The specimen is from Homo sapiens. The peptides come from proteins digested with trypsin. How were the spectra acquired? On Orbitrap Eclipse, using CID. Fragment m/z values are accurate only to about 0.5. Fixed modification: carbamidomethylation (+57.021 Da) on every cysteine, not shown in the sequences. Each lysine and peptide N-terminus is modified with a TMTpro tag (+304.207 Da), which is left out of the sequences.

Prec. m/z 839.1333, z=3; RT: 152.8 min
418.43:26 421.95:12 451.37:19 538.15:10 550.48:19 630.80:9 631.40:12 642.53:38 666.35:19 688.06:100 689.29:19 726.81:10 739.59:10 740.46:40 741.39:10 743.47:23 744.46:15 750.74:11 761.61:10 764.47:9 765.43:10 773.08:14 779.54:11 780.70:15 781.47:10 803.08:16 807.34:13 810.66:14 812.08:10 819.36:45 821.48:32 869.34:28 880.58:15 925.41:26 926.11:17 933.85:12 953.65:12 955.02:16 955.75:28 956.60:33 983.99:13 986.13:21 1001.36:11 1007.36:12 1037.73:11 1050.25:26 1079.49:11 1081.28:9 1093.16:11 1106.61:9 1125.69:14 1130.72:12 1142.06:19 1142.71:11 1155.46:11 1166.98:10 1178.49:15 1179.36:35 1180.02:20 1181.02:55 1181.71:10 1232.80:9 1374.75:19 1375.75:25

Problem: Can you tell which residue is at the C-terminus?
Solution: K, that is, lysine.

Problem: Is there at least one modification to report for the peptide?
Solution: No, none.

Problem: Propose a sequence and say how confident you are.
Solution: IPDIVLWPTCHDDVVK (prob. 0.99)

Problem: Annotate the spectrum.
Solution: 451.37 y1, 550.48 y2, 764.47 y4, 1374.75 y9, 688.06 y9²⁺, 1001.36 y14²⁺, 418.43 b1, 743.47 b4, 955.75 b6, 750.74 b10²⁺, 819.36 b11²⁺